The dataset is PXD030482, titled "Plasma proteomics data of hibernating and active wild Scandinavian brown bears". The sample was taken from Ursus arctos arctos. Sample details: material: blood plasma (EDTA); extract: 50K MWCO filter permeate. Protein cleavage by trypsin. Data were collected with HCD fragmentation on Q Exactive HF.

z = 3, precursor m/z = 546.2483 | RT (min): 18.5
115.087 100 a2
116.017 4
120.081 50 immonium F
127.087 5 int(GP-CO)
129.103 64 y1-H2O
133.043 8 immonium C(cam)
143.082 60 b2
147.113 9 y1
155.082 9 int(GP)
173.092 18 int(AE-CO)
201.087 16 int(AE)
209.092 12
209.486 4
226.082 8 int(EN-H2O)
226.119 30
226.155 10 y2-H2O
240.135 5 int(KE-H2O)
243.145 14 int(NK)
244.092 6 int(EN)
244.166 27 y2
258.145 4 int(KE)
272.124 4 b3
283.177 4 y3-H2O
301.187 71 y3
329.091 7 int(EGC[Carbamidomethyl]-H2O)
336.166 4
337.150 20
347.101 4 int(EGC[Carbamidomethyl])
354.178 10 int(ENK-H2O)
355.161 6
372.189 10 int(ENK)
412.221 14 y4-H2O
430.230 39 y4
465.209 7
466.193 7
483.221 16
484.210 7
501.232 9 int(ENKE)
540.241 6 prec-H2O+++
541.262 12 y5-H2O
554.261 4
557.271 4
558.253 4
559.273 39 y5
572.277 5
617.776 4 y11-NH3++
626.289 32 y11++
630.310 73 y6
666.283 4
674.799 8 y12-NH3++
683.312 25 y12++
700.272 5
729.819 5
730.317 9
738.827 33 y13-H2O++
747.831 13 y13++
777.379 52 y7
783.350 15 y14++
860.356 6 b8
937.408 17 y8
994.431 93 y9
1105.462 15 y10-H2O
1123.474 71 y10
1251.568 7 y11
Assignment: AAENKEGC[Carbamidomethyl]FAEEGPK (0.99)
Molecular formula: C68H105N19O26S
Monoisotopic mass: 1635.7199 Da
Error: +1.9 ppm
Backbone bonds with an ion: 14 of 14
Termini: one end was not made by the enzyme